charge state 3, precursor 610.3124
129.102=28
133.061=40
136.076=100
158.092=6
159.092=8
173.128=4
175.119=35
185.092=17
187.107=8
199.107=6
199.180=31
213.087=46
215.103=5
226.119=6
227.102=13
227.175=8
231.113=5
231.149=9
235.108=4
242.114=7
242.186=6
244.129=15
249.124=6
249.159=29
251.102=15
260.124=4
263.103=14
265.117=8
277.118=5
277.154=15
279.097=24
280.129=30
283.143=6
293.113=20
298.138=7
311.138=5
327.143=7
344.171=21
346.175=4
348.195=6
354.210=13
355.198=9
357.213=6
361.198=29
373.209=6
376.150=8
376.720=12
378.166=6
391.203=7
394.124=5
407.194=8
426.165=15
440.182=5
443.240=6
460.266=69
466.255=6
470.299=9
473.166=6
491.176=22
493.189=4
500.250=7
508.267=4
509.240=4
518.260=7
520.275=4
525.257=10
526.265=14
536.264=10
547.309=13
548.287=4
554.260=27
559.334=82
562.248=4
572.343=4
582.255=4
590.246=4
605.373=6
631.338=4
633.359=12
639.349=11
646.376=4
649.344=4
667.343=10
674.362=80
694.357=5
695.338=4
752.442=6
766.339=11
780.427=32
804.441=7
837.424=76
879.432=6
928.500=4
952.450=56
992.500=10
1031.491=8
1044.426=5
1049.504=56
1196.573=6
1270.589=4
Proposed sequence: ILKDYFPDYDVVWR
Estimated confidence: high
Modified residues: none; Calculated monoisotopic mass: 1827.9196 Da; Mass error: -2.3 ppm; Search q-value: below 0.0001; Precursor neutral mass: 1827.915 Da
Fragment assignments:
136.076 imm. Y
158.092 y1-NH3+
159.092 imm. W
175.119 y1+
185.092 PD-CO internal
187.107 DV-CO internal
199.180 a2+
213.087 PD internal
215.103 DV internal
227.175 b2+
242.186 LK internal
244.129 KD internal
251.102 DY-CO internal
279.097 DY internal
283.143 YF-CO internal
311.138 YF internal
344.171 y2-NH3+
357.213 LKD internal
361.198 y2+
376.150 PDY internal
378.166 YDV internal
394.124 DYD internal
407.194 KDY internal
426.165 DYF internal
443.240 y3-NH3+
460.266 y3+
470.299 b4+
491.176 PDYD internal
493.189 DYDV internal
500.250 DVVW internal
520.275 LKDY internal
525.257 y8++
554.260 KDYF internal
559.334 y4+
590.246 PDYDV internal
633.359 b5+
674.362 y5+
780.427 b6+
837.424 y6+
952.450 y7+
992.500 b8+
1031.491 y8-H2O+
1049.504 y8+
1196.573 y9+
1270.589 b10+

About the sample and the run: Sample source (organism): Streptococcus mutans serotype C. Recorded for this sample: material: cytoplasmic membrane; medium: Terleckyj defined medium; genotype: srtA deletion. The proteins had been digested by trypsin. Mass spectrometer used: Q Exactive HF.